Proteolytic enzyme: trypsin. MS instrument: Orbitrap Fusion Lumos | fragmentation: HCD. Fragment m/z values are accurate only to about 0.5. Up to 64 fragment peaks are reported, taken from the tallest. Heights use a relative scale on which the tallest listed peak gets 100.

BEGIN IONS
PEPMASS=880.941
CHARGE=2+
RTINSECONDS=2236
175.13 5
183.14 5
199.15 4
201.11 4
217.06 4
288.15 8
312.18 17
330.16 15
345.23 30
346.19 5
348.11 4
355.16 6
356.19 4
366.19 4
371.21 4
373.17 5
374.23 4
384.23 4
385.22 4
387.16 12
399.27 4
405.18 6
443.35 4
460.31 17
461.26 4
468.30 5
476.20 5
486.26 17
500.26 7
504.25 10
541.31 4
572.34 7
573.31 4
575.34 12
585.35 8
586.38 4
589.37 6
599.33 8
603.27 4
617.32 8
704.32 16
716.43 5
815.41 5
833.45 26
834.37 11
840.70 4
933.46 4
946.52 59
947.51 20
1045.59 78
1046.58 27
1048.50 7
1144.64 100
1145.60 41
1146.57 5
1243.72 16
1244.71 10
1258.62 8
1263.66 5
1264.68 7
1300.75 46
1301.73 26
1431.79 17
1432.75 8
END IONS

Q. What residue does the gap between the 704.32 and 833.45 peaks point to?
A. The two peaks differ by 129.13; this matches glutamate (E), residue mass 129.04.

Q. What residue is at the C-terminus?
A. Arginine (R).

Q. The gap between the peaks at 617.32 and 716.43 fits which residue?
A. The observed gap, 99.11, agrees with the residue mass of valine (V), 99.07.

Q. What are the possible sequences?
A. LSEMGVVVLEEDDGIR [very high]

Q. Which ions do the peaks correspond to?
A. y(10) 1144.64, y(9) 1045.59, y(8) 946.52, y(12) 1300.75, y(10) 13C 1145.60, y(3) 345.23, y(9) 13C 1046.58, y(7) 833.45, b(12) 1301.73, y(8) 13C 947.51, b(3)-H2O 312.18, y(4) 460.31, y(13) 1431.79, y(11) 1243.72, y(6) 704.32, b(3) 330.16, y(5) 575.34, y(7) 13C 834.37, y(11) 13C 1244.71, b(6) 617.32, b(6)-H2O 599.33, y(13) 13C 1432.75, y(2) 288.15, b(5)-H2O 500.26, a(6) 589.37, b(2)-H2O 183.14, y(1) 175.13, b(7) 716.43, b(4) 461.26, b(2) 201.11